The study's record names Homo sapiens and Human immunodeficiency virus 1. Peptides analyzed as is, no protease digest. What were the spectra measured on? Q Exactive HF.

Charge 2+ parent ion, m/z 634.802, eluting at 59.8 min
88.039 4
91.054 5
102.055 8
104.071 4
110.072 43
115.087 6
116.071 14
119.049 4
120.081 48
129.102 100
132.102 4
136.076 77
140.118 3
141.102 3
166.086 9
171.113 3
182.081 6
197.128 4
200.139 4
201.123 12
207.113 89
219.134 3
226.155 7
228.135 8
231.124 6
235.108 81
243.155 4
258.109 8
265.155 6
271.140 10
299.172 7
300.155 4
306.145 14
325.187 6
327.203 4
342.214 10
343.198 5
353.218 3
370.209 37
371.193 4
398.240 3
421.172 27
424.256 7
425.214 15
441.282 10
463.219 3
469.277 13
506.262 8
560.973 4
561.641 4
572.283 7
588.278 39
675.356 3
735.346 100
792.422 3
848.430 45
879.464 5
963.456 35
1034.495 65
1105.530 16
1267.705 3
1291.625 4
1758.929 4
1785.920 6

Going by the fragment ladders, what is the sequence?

Charge 2+ and m/z 634.802 put the neutral mass of the precursor at 1267.589 Da.

y series, read from the C-terminus, starting from water plus a proton (19.018):
y1 182.081: +163.063 = Y
y3 425.214: +243.133 = a gap (could be D + K, or R + S, in either order)
y4 588.278: +163.064 = Y
y5 735.346: +147.068 = F
y6 848.430: +113.084 = L/I
y7 963.456: +115.026 = D
y8 1034.495: +71.039 = A
y9 1105.530: +71.035 = A
Remaining mass between the last y ion and MH+: 163.07 = Y

From a start of one proton (1.007), the b ions read from the N-terminal end:
b2 235.108: +234.101 = a gap (could be A + Y, or F + S, or H + P, in either order)
b3 306.145: +71.037 = A
b4 421.172: +115.027 = D

Reading, N- to C-terminus: YAADLFY[243.133 Da]Y (unresolved stretches are given as masses). L is written for L/I.

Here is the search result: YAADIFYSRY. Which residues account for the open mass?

243.133: SR, 243.133 by calculation
Its calculated mass is 1267.587 Da, and the precursor gives 1267.589.

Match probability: 0.99
Interpreted peaks: 88.039 -> immonium D, 120.081 -> immonium F, 136.076 -> immonium Y, 182.081 -> y(1), 207.113 -> a(2), 235.108 -> b(2), 258.109 -> internal-AAD, 300.155 -> internal-ADI, 306.145 -> b(3), 371.193 -> internal-AADI, 421.172 -> b(4), 425.214 -> y(3), 588.278 -> y(4), 735.346 -> y(5), 848.430 -> y(6), 963.456 -> y(7), 1034.495 -> y(8), 1105.530 -> y(9)